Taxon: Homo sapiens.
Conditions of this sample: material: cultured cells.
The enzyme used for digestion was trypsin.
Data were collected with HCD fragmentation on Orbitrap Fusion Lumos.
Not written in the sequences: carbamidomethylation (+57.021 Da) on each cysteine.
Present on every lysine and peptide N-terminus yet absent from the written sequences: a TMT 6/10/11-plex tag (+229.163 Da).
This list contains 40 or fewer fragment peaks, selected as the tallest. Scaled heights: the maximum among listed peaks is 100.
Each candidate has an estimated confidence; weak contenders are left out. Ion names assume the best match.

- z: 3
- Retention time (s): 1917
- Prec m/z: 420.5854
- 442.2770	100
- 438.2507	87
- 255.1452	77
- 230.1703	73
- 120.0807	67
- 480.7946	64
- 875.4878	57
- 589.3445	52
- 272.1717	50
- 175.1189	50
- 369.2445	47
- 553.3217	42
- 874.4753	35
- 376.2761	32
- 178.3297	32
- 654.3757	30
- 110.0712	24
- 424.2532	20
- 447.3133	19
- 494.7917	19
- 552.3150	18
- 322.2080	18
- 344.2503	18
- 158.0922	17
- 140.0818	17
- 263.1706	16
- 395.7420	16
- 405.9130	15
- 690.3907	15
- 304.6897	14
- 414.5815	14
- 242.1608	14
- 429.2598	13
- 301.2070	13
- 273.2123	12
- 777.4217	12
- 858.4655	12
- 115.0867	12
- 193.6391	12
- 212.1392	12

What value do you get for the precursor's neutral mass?
1258.734 Da, found by subtracting 1.00728 from the m/z and multiplying the difference by 3.

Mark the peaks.
ion	m/z
y4	442.2770
b6^2	438.2507
y2-17	255.1452
tag ion	230.1703
imm F	120.0807
b6	875.4878
y5	589.3445
y2	272.1717
y1	175.1189
y8	874.4753
b4-17	654.3757
b7^2	494.7917
y1-17	158.0922
y6	690.3907
precursor-18^3	414.5815
y7	777.4217
b6-17	858.4655
b1^2	193.6391

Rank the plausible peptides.
RPSTFGIPR
Confidence in the match: confident
Other possibilities: -

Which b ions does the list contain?
b1, b6 and b7.

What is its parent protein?
General transcription factor II-I (GTF2I, P78347), residues 782 to 790.

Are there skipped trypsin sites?
None.